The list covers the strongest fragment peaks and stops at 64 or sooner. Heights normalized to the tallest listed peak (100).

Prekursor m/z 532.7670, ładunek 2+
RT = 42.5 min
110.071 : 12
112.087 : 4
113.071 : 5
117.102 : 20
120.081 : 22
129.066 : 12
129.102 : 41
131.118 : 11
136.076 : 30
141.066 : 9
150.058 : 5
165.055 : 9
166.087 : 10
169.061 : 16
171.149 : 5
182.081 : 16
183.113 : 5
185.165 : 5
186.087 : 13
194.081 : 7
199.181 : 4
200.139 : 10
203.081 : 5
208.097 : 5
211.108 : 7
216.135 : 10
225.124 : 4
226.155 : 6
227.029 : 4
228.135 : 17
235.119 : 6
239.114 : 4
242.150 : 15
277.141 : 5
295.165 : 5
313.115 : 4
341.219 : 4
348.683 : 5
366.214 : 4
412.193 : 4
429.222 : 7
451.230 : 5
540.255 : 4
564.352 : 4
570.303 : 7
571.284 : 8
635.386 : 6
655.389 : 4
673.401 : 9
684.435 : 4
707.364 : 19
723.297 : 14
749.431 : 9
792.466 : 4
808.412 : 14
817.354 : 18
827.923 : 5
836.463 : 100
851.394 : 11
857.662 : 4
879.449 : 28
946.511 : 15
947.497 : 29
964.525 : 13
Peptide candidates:
- GQATHRFTF: 99%
Mods: none; Chemical formula: C48H69N15O13; Backbone bonds with an ion: 5 of 8; Species: Homo sapiens; Precursor neutral mass: 1063.519 Da; Residues whose order the peaks leave open: G1-Q2, R6-T8
Annotation: y7 at 879.449, Imm-F at 120.081, y5 at 707.364, b2-NH3 at 169.061, y6 at 808.412, b2 at 186.087, Imm-H at 110.071, y1 at 166.087, y4 at 570.303, y4-NH3++ at 277.141, Imm-R-NH3 at 112.087, b3-H2O at 239.114
Looks chimeric with: VQSNARLLY, charge 2, m/z 532.30; its peaks: y1 at 182.081, b2 at 228.135, y2 at 295.165, y4 at 564.352, y5 at 635.386, y6 at 749.431, y7 at 836.463, y8 at 964.525

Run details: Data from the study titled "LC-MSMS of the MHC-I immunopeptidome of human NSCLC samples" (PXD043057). The biological material was derived from Homo sapiens. The sample: material: lung tumor tissue; clinical group: non-small cell lung carcinoma; extract: MHC class I immunoprecipitation (W6/32), eluted peptides. No protease step here; the peptides were measured undigested. Instrument = orbitrap.